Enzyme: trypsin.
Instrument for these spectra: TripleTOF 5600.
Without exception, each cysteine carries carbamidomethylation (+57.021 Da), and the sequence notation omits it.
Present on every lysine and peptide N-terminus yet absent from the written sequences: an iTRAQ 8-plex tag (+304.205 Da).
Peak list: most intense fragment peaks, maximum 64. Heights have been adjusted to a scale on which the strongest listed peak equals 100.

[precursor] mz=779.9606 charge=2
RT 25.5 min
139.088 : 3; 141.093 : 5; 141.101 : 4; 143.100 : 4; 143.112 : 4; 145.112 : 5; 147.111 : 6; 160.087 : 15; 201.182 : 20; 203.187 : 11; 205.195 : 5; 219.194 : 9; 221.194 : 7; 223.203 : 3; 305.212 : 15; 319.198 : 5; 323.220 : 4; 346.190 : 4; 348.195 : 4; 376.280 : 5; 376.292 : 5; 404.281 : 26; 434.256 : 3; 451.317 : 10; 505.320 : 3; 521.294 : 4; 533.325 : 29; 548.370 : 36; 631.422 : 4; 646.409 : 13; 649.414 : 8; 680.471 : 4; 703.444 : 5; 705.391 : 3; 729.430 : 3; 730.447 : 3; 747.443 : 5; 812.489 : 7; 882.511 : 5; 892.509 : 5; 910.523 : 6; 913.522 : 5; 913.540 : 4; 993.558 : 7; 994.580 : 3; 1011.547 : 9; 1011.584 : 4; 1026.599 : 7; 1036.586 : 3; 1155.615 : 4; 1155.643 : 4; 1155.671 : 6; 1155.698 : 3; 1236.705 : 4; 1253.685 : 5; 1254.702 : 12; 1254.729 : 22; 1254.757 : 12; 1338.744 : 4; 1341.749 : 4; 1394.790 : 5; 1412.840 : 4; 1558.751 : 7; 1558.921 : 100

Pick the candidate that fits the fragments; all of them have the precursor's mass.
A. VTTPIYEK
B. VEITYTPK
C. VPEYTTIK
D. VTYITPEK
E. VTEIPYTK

Choose B, VEITYTPK.

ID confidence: 0.90
Peak identities: intact tag = 305.212; a1 = 376.292; b1 = 404.281; y1 = 451.317; a2 = 505.320; b2 = 533.325; y2 = 548.370; b3 = 646.409; y3 = 649.414; b4-H2O = 729.430; b4 = 747.443; y4 = 812.489; b5-H2O = 892.509; b5 = 910.523; y5 = 913.522; b6-H2O = 993.558; b6 = 1011.584; y6 = 1026.599; y7 = 1155.643; p = 1558.921